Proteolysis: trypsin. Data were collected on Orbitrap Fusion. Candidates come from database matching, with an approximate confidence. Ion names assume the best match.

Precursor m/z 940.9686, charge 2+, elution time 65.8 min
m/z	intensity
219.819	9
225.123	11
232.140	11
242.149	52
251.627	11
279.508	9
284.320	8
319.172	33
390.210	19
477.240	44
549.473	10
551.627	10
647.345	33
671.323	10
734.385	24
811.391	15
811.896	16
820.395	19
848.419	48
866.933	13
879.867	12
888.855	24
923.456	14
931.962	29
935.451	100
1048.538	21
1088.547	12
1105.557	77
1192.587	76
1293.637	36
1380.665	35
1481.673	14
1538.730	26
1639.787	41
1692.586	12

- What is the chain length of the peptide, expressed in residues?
  It contains 20 residues.

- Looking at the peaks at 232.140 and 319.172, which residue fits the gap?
  Spacing 87.032 -> serine (S), residue mass 87.032.

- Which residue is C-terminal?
  Arginine [R].

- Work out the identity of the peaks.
  - b_2-NH3, 225.123
- y_2, 232.140
- b_2, 242.149
- y_3, 319.172
- y_4, 390.210
- y_5, 477.240
- y_7, 647.345
- y_18-H2O++, 811.391
- y_18-H2O++ isotope, 811.896
- y_18++, 820.395
- y_9, 848.419
- precursor-H2O++, 931.962
- y_10, 935.451
- y_11, 1048.538
- y_12, 1105.557
- y_13, 1192.587
- y_14, 1293.637
- y_15, 1380.665
- y_17, 1538.730
- y_18, 1639.787

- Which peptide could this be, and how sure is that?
  LQTGTSTSGLSNSGLSASGR
Posterior probability: 99%
Other contenders: n/a

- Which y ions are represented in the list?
  y2, y3, y4, y5, y7, y9, y10, y11, y12, y13, y14, y15, y17 and y18.

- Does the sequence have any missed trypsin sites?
  Missed cleavages: none.

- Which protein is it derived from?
  ABC-class ATPase (ABID13_000595, A0ABV2FSH4, Enterocloster citroniae), residues 453 to 472; number of other genes with the same peptide: 1.

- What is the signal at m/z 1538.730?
  The peak at m/z 1538.730 is the ion y_17, which here means the last 17 residues (GTSTSGLSNSGLSASGR), charge 1+.